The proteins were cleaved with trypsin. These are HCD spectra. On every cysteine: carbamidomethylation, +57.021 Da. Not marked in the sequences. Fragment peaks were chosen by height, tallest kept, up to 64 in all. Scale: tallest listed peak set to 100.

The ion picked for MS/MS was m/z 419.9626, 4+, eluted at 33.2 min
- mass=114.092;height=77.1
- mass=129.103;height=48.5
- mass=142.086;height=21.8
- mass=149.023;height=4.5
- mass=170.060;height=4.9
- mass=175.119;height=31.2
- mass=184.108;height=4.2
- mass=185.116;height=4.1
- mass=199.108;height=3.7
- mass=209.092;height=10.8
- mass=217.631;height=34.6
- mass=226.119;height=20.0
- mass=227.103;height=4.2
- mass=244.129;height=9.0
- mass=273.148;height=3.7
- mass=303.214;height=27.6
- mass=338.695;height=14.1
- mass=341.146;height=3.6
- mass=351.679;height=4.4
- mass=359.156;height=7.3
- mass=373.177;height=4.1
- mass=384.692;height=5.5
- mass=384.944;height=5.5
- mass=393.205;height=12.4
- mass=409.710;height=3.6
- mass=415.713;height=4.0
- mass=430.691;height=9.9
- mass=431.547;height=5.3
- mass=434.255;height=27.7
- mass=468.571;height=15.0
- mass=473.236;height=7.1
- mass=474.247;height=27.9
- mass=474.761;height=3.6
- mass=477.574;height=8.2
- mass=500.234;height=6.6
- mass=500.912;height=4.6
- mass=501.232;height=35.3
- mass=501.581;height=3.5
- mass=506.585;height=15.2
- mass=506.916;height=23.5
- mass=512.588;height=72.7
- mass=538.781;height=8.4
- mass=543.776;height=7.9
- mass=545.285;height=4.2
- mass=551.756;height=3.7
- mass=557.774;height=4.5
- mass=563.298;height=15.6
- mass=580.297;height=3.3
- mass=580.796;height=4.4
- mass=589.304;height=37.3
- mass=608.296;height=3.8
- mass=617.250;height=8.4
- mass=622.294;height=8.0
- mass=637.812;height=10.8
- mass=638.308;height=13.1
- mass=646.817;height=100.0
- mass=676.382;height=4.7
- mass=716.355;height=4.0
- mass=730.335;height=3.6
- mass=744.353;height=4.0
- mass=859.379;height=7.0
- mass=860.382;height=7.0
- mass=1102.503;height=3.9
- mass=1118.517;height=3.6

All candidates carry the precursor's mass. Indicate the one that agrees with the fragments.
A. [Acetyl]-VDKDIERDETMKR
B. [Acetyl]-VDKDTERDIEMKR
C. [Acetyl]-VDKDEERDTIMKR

B - [Acetyl]-VDKDTERDIEMKR. Matched ions (b and y): 14 for A, 20 for B and 14 for C.

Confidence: 99%
Identified fragments: a1 (114.092) | b1 (142.086) | y1 (175.119) | y3^2 (217.631) | internal-DK (244.129) | y4-H2O^2 (273.148) | y2 (303.214) | y5^2 (338.695) | internal-DKD (359.156) | y12^4 (384.692) | y12^4 13C (384.944) | y9^3 (393.205) | y10^3 (431.547) | y3 (434.255) | y11^3 (474.247) | b4 (500.234) | b8^2 (501.232) | b12^3 (501.581) | y12^3 (512.588) | y8^2 (538.781) | y4-H2O (545.285) | b9^2 (557.774) | y4 (563.298) | y9-H2O^2 (580.297) | y9-NH3^2 (580.796) | y9^2 (589.304) | b10^2 (622.294) | y10-H2O^2 (637.812) | y10-NH3^2 (638.308) | y10^2 (646.817) | y5 (676.382)